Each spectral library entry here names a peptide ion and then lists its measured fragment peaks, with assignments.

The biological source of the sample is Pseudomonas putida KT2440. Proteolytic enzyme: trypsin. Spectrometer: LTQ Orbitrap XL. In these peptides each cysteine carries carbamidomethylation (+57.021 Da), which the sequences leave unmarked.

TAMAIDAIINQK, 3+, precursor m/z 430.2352
502.296(100) y4;
389.212(48) y3;
145.097(37) a2;
375.168(27) b4;
304.132(24) b3;
173.091(19) b2;
275.171(17) y2;
258.144(17) y2-17;
203.084(16) internal AM;
157.133(15);
372.184(14) y3-17;
615.381(13) y5;
104.053(11) imm(M);
257.160(10) y2-18;
101.071(9) imm(Q);
300.157(9) internal AID;
230.631(7);
603.282(6) b6;
243.108(6) internal NQ;
175.089(6) internal AM-28;
129.102(6) y1-18;
199.180(5);
259.110(5);
355.159(5);
147.112(5) y1;
228.135(5) internal IN;
801.434(5);
686.416(5) y6;
205.096(2)
Assignment confidence: 99%